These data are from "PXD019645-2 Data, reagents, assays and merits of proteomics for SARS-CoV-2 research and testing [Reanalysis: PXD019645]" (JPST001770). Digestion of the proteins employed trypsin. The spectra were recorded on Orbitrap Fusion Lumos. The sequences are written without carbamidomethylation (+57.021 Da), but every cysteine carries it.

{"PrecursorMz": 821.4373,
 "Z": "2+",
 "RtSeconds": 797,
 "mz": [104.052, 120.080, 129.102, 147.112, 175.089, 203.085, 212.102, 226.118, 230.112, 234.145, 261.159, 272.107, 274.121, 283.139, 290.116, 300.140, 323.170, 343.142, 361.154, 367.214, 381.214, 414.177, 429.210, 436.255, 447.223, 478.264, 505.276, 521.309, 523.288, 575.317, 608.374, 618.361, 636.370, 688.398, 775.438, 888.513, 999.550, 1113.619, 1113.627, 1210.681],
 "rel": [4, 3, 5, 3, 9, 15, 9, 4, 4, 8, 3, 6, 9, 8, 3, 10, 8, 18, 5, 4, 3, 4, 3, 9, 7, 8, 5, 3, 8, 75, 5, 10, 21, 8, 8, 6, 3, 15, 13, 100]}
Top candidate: MAASAPPQISLPPFSK (99%)
Theoretical neutral mass: 1640.8596 Da; Precursor mass error: +0.3 ppm; Share of listed intensity explained: 83%; Cleavages seen: 13 of 15; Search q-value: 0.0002; Observed mass: 1640.860 Da; Residues whose order the peaks leave open: M1-A2, P7-Q8
Fragment assignments: immonium M = 104.052 | immonium F = 120.080 | y_1-H2O = 129.102 | y_1 = 147.112 | a_2 = 175.089 | b_2 = 203.085 | AAS-H2O internal = 212.102 | PQ internal = 226.118 | AAS internal = 230.112 | y_2 = 234.145 | b_3 = 274.121 | PPQ internal = 323.170 | b_4-H2O = 343.142 | b_4 = 361.154 | y_3 = 381.214 | b_5-H2O = 414.177 | PPFS internal = 429.210 | y_8-NH3^2+ = 436.255 | y_4 = 478.264 | PPQIS internal = 523.288 | y_5 = 575.317 | PPQISL internal = 636.370 | y_6 = 688.398 | y_7 = 775.438 | y_8 = 888.513 | y_9-NH3 = 999.550 | y_10 = 1113.627 | y_11 = 1210.681